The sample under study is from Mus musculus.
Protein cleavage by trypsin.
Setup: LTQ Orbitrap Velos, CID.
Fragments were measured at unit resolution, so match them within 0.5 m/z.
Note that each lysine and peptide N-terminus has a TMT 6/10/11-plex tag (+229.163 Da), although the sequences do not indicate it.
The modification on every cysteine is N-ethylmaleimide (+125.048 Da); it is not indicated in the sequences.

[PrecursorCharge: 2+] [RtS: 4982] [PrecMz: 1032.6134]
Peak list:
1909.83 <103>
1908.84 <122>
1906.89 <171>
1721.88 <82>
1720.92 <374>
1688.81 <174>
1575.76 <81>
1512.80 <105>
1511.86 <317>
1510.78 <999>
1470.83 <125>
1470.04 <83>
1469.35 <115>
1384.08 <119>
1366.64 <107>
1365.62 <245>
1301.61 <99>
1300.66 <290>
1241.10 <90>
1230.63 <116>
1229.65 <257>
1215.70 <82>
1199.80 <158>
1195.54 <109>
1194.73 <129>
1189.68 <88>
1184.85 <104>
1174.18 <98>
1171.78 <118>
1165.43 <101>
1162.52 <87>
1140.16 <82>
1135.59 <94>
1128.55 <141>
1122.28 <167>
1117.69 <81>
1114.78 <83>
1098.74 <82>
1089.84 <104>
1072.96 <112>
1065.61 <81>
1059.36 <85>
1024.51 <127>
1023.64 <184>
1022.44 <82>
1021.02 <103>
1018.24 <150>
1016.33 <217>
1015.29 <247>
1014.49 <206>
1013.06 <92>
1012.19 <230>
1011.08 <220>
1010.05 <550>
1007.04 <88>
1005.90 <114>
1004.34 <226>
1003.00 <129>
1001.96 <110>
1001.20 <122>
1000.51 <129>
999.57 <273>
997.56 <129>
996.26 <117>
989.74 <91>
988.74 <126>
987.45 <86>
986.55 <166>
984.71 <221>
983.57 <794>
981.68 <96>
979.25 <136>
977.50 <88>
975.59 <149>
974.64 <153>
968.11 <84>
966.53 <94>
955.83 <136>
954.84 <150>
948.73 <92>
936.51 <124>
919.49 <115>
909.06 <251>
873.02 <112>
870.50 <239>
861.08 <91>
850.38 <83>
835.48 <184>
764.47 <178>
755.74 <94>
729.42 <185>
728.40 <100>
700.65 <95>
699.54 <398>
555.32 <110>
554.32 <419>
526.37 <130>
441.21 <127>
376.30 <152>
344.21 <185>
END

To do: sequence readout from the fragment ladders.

At charge 2+, a precursor m/z of 1032.6134 gives a neutral mass of 2063.212 Da.

Here is the y series, read from the C-terminus and starting from water plus a proton (19.018):
y1 376.30: +357.28 = K(+229.16)
y? 699.54: +323.24 = a gap that may be H + W (this step gives no order)
y? 870.50: +170.96 = a gap that may be G + N (this step gives no order)
y? 999.57: +129.07 = E
y? 1128.55: +128.98 = E
y? 1229.65: +101.10 = T
y? 1300.66: +71.01 = A
y? 1510.78: +210.12 = a gap that may be L/I + P (this step gives no order)
y? 1720.92: +210.14 = a gap that may be L/I + P (this step gives no order)
What remains between the final y ion and the whole peptide (MH+)? 343.30 = N with the terminal +229.16

Take a proton (1.007) as the start and read the b series from the N-terminus:
b1 344.21: +343.20 = N with the terminal +229.16
b2 441.21: +97.00 = P
b3 554.32: +113.11 = L/I
b5 764.47: +210.15 = a gap that may be L/I + P (this step gives no order)
b6 835.48: +71.01 = A
b7 936.51: +101.03 = T
b8 1065.61: +129.10 = E
b9 1194.73: +129.12 = E
b11 1365.62: +170.89 = a gap that may be G + N (this step gives no order)
b13 1575.76: +210.14 = a gap that may be L/I + P (this step gives no order)
b14 1688.81: +113.05 = L/I
Delta (MH+ - H2O - last b): 357.40 = K(+229.16)

Partial sequence: NPL[gap 210.15]ATEE[gap 170.89][gap 210.14]LK. L is written for L/I.

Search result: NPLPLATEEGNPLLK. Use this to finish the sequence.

210.15 Da is PL, whose residues add up to 210.137.
170.89 Da is GN, whose residues add up to 171.064.
210.14 Da is PL, whose residues add up to 210.137.
Total: 2063.203 Da calculated, 2063.212 Da from the precursor.

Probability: 99%
Interpreted peaks: y1+ = 376.30 | y4+ = 699.54 | y6+ = 870.50 | y7+ = 999.57 | y8+ = 1128.55 | y9+ = 1229.65 | y10+ = 1300.66 | y12+ = 1510.78 | y14+ = 1720.92 | y14++ = 861.08 | b1+ = 344.21 | b2+ = 441.21 | b3+ = 554.32 | b5+ = 764.47 | b6+ = 835.48 | b7+ = 936.51 | b8+ = 1065.61 | b9+ = 1194.73 | b11+ = 1365.62 | b13+ = 1575.76 | b14+ = 1688.81 | b7-NH3+ = 919.49 | a3+ = 526.37 | precursor-H2O++ = 1023.64 | b3+ 13C = 555.32 | y4+ 13C = 700.65 | y7+ 13C = 1000.51 | b9+ 13C = 1195.54 | y9+ 13C = 1230.63 | y10+ 13C = 1301.61 | b11+ 13C = 1366.64 | y12+ 13C = 1511.86 | y14+ 13C = 1721.88